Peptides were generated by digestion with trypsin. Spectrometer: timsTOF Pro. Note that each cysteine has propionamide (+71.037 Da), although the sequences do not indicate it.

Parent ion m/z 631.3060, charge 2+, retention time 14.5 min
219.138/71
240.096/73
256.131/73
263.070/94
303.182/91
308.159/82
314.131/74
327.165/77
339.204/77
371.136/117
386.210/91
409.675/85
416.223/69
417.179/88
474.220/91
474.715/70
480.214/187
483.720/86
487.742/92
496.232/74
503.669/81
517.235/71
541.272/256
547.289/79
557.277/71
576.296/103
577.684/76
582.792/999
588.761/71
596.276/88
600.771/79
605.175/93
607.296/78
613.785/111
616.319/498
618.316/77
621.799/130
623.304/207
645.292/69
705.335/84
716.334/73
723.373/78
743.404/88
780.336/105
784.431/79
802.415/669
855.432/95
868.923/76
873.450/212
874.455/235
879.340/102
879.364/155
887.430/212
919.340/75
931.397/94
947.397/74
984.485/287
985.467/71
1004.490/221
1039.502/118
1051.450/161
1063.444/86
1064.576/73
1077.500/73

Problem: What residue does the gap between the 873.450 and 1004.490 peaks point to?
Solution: The interval measures 131.040 and matches methionine (M), residue mass 131.040.

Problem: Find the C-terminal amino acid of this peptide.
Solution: R = arginine.

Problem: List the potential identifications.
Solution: EQMASVQNAQR (99%)

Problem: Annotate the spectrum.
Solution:
  240.096 b2-H2O
  303.182 y2
  371.136 b3-H2O
  616.319 y5
  802.415 y7
  855.432 y8-H2O
  873.450 y8
  874.455 y8 M+1
  1004.490 y9

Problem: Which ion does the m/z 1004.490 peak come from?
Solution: The peak at m/z 1004.490 is the ion y9, which here means the last 9 residues (MASVQNAQR), charge 1+.

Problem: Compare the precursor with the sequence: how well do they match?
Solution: Theoretical m/z 631.3013; mass error +7.4 ppm.

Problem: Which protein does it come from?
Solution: Tight junction protein 2 (TJP2, Q9UDY2), residues 666 to 676.